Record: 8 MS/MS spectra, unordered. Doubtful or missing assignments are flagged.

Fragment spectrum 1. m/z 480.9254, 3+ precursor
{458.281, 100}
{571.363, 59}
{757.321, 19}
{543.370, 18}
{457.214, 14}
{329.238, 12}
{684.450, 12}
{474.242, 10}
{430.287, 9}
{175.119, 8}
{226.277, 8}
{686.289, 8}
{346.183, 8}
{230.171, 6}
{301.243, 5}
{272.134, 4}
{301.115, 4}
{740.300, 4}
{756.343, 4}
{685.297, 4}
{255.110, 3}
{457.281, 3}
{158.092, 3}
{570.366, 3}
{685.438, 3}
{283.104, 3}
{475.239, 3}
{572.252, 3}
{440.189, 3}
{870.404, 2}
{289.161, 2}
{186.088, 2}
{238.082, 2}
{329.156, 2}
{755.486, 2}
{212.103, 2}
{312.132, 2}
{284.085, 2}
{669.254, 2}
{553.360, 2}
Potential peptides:
- [TMT6plex]-VEIIANDQ[Ammonia-loss]GNR | 25%
- [TMT6plex]-VEIIAN[Ammonia-loss]DQGNR | 25%
- [TMT6plex]-VEILANDQ[Ammonia-loss]GNR | 10%
- [TMT6plex]-VEIIANDQGN[Ammonia-loss]R | 10%
- something else | 30%
Fragment assignments, assuming the first: y1-NH3 (158.092), y1 (175.119), int(AN) (186.088), tag ion (230.171), y2-NH3 (272.134), int(Q[Ammonia-loss]GN) (283.104), int(DQ[Ammonia-loss]G) (284.085), y2 (289.161), int(AND) (301.115), a1 (301.243), y3-NH3 (329.156), b1 (329.238), y3 (346.183), a2 (430.287), y4-NH3 (440.189), y4 (457.214), b2 (458.281), a3 (543.370), b3-H2O (553.360), b3 (571.363), y6-NH3 (669.254), b4 (684.450), y6 (686.289), y7-NH3 (740.300), b5 (755.486), y7 (757.321), y8 (870.404)

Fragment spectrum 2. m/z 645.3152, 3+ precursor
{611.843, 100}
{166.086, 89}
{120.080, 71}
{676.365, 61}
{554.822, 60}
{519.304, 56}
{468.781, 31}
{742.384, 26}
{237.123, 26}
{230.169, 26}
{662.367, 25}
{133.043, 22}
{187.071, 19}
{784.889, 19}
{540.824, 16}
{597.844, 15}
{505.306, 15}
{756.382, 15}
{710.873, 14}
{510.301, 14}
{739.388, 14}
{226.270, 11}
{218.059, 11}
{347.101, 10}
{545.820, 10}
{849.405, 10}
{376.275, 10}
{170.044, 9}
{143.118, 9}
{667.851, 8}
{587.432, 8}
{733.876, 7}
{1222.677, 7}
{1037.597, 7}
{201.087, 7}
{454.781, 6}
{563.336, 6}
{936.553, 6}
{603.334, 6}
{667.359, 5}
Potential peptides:
- [TMT6plex]-K[TMT6plex]YGETANEC[Carbamidomethyl]GEAF | 99%
Fragment assignments: Imm-F (120.080), Imm-C(cam) (133.043), y1 (166.086), int(GE) (187.071), int(EA) (201.087), int(C[Carbamidomethyl]G) (218.059), tag ion (230.169), y2 (237.123), int(EC[Carbamidomethyl]G) (347.101), b4^2+ (468.781), b5-H2O^2+ (510.301), b5^2+ (519.304), b6-H2O^2+ (545.820), b6^2+ (554.822), b1 (587.432), b7-NH3^2+ (603.334), b7^2+ (611.843), b8-H2O^2+ (667.359), b8-NH3^2+ (667.851), b8^2+ (676.365), b9^2+ (756.382), b10^2+ (784.889), b11^2+ (849.405), b4 (936.553), b5 (1037.597), b7 (1222.677)

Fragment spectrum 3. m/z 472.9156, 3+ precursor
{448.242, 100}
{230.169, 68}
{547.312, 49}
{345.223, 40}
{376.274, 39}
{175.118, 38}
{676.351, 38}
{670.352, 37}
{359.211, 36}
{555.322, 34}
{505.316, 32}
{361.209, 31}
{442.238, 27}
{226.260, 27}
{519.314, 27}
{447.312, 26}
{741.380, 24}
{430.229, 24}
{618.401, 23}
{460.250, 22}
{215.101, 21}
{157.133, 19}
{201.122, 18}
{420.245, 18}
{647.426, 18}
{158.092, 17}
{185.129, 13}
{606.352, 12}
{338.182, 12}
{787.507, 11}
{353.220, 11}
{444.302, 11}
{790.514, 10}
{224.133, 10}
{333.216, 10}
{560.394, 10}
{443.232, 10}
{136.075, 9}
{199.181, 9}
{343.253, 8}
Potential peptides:
- [TMT6plex]-MSVEADIN[Ammonia-loss]GLR | 75%
- something else | 25%
Fragment assignments: y1-NH3 (158.092), y1 (175.118), tag ion (230.169), a1 (333.216), y3 (345.223), b1 (361.209), a2 (420.245), b2-H2O (430.229), y4 (442.238), b2 (448.242), a3 (519.314), b3 (547.312), y5 (555.322), y6 (670.352), b4 (676.351), y7 (741.380)

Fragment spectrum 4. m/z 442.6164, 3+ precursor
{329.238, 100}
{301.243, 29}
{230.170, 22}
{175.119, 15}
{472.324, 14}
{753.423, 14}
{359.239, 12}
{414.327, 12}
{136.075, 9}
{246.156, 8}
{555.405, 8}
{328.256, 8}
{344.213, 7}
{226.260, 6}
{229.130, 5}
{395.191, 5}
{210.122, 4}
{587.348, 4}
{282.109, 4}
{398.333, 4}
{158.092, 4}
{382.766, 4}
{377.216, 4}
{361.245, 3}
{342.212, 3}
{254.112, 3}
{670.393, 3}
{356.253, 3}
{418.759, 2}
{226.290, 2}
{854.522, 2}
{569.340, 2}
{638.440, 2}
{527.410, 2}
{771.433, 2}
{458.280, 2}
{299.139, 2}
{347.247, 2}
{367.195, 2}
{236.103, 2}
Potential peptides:
- [TMT6plex]-VLITT[Dehydrated]DLLAR | 50%
- [TMT6plex]-VLIT[Dehydrated]TDLLAR | 35%
- something else | 15%
The doubt is over which residue is modified.
Fragment assignments, assuming the first: y1-NH3 (158.092), y1 (175.119), y2-NH3 (229.130), tag ion (230.170), y2 (246.156), a1 (301.243), b1 (329.238), y3-NH3 (342.212), y3 (359.239), y7-H2O^2+ (377.216), a2 (414.327), y4 (472.324), a3 (527.410), b3 (555.405), y5-H2O (569.340), y5 (587.348), b4-H2O (638.440), y6 (670.393), y7-H2O (753.423), y7 (771.433), b6 (854.522)

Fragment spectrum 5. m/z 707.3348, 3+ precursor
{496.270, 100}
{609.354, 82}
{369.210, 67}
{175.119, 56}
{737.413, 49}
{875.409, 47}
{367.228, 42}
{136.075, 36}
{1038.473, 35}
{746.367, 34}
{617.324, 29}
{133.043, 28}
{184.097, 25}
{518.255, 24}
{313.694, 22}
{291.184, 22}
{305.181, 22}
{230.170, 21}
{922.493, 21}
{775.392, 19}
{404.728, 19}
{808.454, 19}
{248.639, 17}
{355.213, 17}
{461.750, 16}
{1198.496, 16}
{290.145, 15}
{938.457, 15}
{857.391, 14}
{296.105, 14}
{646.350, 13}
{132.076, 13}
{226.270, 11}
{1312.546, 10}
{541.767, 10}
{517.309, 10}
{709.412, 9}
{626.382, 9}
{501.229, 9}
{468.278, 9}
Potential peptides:
- [TMT6plex]-HELQANC[Carbamidomethyl]YEEVK[Succinyl]DR | 90%
Fragment assignments: Imm-C(cam) (133.043), Imm-Y (136.075), y1 (175.119), tag ion (230.170), b2^2+ (248.639), y2 (290.145), b3^2+ (305.181), b1 (367.228), b4^2+ (369.210), b5^2+ (404.728), b6^2+ (461.750), a2 (468.278), b2 (496.270), y3-NH3 (501.229), y3 (518.255), b7^2+ (541.767), b3 (609.354), y4 (617.324), b4 (737.413), y5 (746.367), b5 (808.454), y6-H2O (857.391), y6 (875.409), b6 (922.493), y7 (1038.473), y8 (1198.496), y9 (1312.546)

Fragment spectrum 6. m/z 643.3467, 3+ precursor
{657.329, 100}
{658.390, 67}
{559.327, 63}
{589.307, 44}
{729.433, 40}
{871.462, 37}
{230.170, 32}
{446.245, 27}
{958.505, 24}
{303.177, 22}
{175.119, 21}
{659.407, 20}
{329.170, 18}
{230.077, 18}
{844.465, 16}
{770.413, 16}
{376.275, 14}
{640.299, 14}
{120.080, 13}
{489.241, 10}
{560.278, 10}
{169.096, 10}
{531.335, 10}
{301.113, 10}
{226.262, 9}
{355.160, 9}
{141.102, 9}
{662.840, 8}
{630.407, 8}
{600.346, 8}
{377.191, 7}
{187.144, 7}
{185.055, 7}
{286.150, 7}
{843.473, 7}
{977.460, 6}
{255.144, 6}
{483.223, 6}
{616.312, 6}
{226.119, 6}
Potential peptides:
- [TMT6plex]-SELVAN[Deamidated]NVTLPAGEQR | 60%
- [TMT6plex]-SELVANN[Deamidated]VTLPAGEQR | 40%
The doubt is over which residue is modified.
Fragment assignments, assuming the first: int(PA-CO) (141.102), int(PA) (169.096), y1 (175.119), int(PAG) (226.119), int(N[Deamidated]N) (230.077), tag ion (230.170), y2-NH3 (286.150), int(AN[Deamidated]N) (301.113), y2 (303.177), y6^2+ (329.170), int(PAGE) (355.160), b2 (446.245), y4 (489.241), a3 (531.335), b3 (559.327), y5 (560.278), y6-NH3 (640.299), y6 (657.329), b4 (658.390), b5 (729.433), y7 (770.413), b6 (844.465), y8 (871.462), b7 (958.505)

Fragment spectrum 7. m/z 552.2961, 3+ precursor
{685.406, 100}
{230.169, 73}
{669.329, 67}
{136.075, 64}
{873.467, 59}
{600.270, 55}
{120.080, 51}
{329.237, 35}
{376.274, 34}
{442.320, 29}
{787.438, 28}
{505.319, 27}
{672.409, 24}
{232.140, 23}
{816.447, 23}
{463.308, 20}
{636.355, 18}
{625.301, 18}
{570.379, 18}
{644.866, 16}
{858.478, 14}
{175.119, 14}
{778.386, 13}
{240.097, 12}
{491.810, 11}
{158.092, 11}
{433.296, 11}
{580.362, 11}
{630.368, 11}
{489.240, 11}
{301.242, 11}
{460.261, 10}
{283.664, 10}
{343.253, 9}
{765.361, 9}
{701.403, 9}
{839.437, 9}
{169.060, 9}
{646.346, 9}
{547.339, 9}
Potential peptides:
- [TMT6plex]-VLQDMGLPT[Dehydrated]GAEGR | 85%
- something else | 15%
Fragment assignments: y1-NH3 (158.092), y1 (175.119), tag ion (230.169), y2 (232.140), a1 (301.242), b1 (329.237), b2 (442.320), y5 (489.240), b3 (570.379), y7 (669.329), b4 (685.406), b5 (816.447), y9 (839.437), b6 (873.467)

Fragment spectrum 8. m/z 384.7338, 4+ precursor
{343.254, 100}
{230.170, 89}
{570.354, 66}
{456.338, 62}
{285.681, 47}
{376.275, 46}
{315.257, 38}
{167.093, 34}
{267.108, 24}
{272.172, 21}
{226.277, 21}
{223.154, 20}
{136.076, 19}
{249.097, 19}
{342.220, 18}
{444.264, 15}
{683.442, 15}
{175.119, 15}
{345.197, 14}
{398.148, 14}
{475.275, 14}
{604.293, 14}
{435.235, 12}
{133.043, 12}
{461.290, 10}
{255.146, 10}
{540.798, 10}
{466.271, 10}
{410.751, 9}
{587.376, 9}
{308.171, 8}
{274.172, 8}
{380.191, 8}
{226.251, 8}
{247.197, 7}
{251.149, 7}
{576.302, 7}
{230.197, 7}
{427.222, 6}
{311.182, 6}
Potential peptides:
- [TMT6plex]-ILMEHIH[Carbamidomethyl]K[TMT6plex] | 90%
Fragment assignments: int(HI-CO) (223.154), tag ion (230.170), int(EH-H2O) (249.097), int(HI) (251.149), int(EH) (267.108), y4^3+ (274.172), y2^2+ (285.681), int(IH[Carbamidomethyl]) (308.171), a1 (315.257), y3^2+ (342.220), b1 (343.254), y1 (376.275), int(EHI) (380.191), int(MEH) (398.148), y4^2+ (410.751), b2 (456.338), y5-H2O^2+ (466.271), y5^2+ (475.275), y6^2+ (540.798), y2 (570.354), b3 (587.376), y3 (683.442)

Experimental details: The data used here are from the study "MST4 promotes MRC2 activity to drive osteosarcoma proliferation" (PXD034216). Sample species: Homo sapiens. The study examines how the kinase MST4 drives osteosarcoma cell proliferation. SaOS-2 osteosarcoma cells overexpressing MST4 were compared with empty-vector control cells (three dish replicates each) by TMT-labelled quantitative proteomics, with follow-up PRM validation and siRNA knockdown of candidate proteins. Sample conditions: strain: SaOS-2; material: osteosarcoma cells; tmt mix: MST4 overexpression and empty vector control, three replicates each. Peptides were produced with trypsin as the protease. For these measurements the instrument was Orbitrap Fusion and fragmentation was done by HCD.